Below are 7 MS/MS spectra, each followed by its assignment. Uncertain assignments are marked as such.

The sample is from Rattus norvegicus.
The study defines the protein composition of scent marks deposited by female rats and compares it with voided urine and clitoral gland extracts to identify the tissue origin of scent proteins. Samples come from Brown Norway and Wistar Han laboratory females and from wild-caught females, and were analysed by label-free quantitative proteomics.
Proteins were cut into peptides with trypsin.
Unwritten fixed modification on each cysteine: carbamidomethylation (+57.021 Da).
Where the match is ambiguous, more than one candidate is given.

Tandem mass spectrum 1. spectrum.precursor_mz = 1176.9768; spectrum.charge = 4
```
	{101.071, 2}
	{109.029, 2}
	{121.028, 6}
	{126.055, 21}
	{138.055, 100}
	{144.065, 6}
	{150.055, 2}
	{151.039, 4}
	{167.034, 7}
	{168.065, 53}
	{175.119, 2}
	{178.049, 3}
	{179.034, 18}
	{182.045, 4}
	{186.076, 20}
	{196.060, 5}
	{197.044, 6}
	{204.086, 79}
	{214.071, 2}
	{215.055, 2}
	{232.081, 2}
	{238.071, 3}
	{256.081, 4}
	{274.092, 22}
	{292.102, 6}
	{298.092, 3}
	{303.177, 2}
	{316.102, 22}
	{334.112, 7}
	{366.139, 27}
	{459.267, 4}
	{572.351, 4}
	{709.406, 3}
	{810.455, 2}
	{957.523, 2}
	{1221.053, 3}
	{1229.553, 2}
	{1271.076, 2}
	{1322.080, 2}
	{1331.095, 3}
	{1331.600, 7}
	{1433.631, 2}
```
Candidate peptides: {"EFQTTDDQCVYN[+2245.7990]FTHLGVQR isolated at M+1": "high, 90%"}
Mods: an N-glycan of composition HexNAc5Hex4NeuAc2 on N12
Calculated mass: 4702.9009 Da
Ion assignments: 101.071: immonium Q; 138.055: ox HexNAc fragment; 144.065: ox HexNAc fragment; 168.065: ox HexNAc-2H2O; 175.119: y1; 186.076: ox HexNAc-H2O; 204.086: ox HexNAc; 274.092: ox NeuAc-H2O; 292.102: ox NeuAc; 303.177: y2; 366.139: ox HexHexNAc; 459.267: y4; 572.351: y5; 709.406: y6; 810.455: y7; 957.523: y8; 1229.553: Y0^2; 1331.095: Y1^2; 1331.600: Y1^2 13C

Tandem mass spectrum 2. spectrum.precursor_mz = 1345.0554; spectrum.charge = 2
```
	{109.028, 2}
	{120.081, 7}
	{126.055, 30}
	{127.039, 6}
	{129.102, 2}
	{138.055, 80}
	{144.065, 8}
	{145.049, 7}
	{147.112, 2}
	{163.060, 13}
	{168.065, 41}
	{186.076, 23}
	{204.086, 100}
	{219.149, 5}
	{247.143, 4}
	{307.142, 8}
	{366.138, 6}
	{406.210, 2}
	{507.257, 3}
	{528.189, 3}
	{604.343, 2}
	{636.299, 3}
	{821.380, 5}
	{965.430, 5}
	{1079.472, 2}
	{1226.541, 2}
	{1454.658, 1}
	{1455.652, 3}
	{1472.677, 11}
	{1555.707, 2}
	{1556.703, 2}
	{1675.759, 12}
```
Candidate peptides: {"VFFN[+1216.4229]GSGQETVCK": "high, 90%"}
Mods: an N-glycan of composition HexNAc2Hex5 on N4
Calculated mass: 2688.0994 Da
Ion assignments: 120.081: immonium F; 129.102: y1-18; 138.055: ox HexNAc fragment; 144.065: ox HexNAc fragment; 147.112: y1; 168.065: ox HexNAc-2H2O; 186.076: ox HexNAc-H2O; 204.086: ox HexNAc; 219.149: a2; 247.143: b2; 307.142: y2; 366.138: ox HexHexNAc; 406.210: y3; 507.257: y4; 528.189: ox Hex2HexNAc; 636.299: y5; 821.380: y7; 965.430: y9; 1079.472: y10; 1226.541: y11; 1472.677: Y0; 1675.759: Y1

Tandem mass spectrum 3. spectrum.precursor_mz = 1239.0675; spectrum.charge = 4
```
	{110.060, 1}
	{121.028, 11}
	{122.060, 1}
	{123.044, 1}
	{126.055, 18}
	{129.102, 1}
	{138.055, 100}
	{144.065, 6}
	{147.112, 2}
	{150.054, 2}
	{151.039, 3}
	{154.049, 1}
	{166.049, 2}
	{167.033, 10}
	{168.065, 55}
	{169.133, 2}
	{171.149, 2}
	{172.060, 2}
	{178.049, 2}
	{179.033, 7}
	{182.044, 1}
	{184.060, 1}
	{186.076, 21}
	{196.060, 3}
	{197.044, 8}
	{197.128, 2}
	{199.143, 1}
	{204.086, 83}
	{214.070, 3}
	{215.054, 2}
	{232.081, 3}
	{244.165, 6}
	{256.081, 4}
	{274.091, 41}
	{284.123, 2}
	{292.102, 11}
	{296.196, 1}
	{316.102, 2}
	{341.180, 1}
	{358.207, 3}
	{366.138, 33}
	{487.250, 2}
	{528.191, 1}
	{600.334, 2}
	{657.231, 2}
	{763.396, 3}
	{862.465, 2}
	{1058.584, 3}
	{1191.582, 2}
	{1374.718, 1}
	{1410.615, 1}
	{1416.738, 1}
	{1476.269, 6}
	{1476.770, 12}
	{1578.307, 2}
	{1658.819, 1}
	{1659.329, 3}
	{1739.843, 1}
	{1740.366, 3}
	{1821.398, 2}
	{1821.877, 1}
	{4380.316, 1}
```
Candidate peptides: {"VVSVDISFRPVN[+2204.7724]ETFPVVYIENPK": "high, 90%"}
Mods: an N-glycan of composition HexNAc4Hex5NeuAc2 on N12
Calculated mass: 4952.2259 Da
Ion assignments: 129.102: y1-18; 138.055: ox HexNAc fragment; 144.065: ox HexNAc fragment; 147.112: y1; 168.065: ox HexNAc-2H2O; 169.133: internal-PV-28; 171.149: a2; 186.076: ox HexNAc-H2O; 197.128: internal-PV; 199.143: b2; 204.086: ox HexNAc; 244.165: y2; 274.091: ox NeuAc-H2O; 292.102: ox NeuAc; 296.196: internal-PVV; 341.180: y3-17; 358.207: y3; 366.138: ox HexHexNAc; 487.250: y4; 528.191: ox Hex2HexNAc; 600.334: y5; 657.231: ox HexHexNAcNeuAc; 763.396: y6; 862.465: y7; 1058.584: y9; 1374.718: Y0^2; 1476.269: Y1^2; 1476.770: Y1^2 13C

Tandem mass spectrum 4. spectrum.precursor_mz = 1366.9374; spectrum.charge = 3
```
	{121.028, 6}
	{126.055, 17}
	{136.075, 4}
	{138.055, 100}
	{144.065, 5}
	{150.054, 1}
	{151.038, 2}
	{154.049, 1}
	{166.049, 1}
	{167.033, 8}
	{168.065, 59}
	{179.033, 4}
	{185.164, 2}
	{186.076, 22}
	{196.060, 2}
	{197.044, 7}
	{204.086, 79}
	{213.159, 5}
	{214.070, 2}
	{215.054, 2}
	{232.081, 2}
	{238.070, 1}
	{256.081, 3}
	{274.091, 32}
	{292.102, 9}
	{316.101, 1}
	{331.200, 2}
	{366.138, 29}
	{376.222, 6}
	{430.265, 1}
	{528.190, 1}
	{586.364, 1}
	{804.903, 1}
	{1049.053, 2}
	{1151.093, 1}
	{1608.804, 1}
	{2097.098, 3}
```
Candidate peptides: unidentified

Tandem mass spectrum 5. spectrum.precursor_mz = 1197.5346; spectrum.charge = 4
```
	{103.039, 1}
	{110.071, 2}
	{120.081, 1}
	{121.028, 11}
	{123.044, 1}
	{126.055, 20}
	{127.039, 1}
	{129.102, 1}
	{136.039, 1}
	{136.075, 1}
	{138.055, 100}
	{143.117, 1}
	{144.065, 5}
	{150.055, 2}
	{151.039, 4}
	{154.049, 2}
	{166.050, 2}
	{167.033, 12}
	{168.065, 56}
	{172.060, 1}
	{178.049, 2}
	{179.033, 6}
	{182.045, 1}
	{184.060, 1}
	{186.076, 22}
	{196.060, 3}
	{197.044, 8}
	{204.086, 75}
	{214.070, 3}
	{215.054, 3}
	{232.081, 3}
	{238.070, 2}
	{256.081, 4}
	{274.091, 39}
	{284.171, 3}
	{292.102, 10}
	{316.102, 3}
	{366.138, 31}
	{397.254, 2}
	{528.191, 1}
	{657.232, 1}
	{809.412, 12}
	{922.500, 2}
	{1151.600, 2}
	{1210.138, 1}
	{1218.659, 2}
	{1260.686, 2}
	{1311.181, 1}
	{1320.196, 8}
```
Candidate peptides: {"KQILEGLEFNLTQIPEADIHK carrying about 2351 Da of N-glycan of unsettled composition": "high, 90%"}
Ion assignments: 110.071: immonium H; 120.081: b2-18^2; 129.102: y1-18; 138.055: ox HexNAc fragment; 144.065: ox HexNAc fragment; 168.065: ox HexNAc-2H2O; 186.076: ox HexNAc-H2O; 204.086: ox HexNAc; 284.171: y2; 366.138: ox HexHexNAc; 397.254: y3; 528.191: ox Hex2HexNAc; 809.412: y7; 922.500: y8; 1151.600: y10; 1218.659: Y0^2; 1320.196: Y1^2

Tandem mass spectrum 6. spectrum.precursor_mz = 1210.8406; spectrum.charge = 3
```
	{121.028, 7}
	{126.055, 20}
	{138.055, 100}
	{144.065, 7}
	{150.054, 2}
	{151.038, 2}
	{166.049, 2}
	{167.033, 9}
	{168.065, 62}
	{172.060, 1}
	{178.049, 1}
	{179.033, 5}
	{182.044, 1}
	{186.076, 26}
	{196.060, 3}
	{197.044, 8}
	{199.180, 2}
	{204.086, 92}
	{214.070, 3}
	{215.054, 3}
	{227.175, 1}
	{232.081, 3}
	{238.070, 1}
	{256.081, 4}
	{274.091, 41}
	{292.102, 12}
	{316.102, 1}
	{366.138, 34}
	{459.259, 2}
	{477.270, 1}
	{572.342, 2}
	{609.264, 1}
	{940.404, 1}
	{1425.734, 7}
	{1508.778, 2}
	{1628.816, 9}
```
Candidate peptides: {"IIYSIVQTN[+2204.7724]CSK": "high, 90%"}
Mods: an N-glycan of composition HexNAc4Hex5NeuAc2 on N9
Calculated mass: 3629.5058 Da
Ion assignments: 138.055: ox HexNAc fragment; 144.065: ox HexNAc fragment; 168.065: ox HexNAc-2H2O; 186.076: ox HexNAc-H2O; 199.180: a2; 204.086: ox HexNAc; 227.175: b2; 274.091: ox NeuAc-H2O; 292.102: ox NeuAc; 366.138: ox HexHexNAc; 459.259: b4-18; 477.270: b4; 572.342: b5-18; 609.264: y5; 1425.734: Y0; 1628.816: Y1

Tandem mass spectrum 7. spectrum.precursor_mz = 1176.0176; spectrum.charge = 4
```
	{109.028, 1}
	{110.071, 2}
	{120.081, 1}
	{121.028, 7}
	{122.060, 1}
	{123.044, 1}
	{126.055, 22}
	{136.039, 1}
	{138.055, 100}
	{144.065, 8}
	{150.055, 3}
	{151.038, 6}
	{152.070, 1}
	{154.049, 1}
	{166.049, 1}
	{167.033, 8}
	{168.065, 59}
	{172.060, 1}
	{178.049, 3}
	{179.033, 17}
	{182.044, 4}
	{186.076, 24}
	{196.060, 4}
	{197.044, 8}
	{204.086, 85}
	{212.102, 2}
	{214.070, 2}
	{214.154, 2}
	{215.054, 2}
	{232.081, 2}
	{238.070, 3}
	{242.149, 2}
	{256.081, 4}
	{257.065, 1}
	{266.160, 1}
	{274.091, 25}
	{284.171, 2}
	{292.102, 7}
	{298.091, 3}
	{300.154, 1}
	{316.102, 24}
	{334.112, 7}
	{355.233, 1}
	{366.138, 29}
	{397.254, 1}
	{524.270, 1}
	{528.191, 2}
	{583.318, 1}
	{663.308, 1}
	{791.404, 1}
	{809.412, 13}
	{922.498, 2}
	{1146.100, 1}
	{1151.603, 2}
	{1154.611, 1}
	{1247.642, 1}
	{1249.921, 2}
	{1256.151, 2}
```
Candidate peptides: {"QILEGLEFNLTQIPEADIHK carrying about 2393 Da of N-glycan of unsettled composition": "high, 90%"}
Ion assignments: 110.071: immonium H; 120.081: immonium F; 138.055: ox HexNAc fragment; 144.065: ox HexNAc fragment; 168.065: ox HexNAc-2H2O; 186.076: ox HexNAc-H2O; 204.086: ox HexNAc; 214.154: a2; 242.149: b2; 266.160: y2-18; 274.091: ox NeuAc-H2O; 284.171: y2; 292.102: ox NeuAc; 300.154: internal-LEG; 355.233: b3; 366.138: ox HexHexNAc; 397.254: y3; 524.270: b5-17; 528.191: ox Hex2HexNAc; 583.318: y5; 663.308: internal-PEADIH; 791.404: y7-18; 809.412: y7; 922.498: y8; 1151.603: y10; 1154.611: Y0^2; 1256.151: Y1^2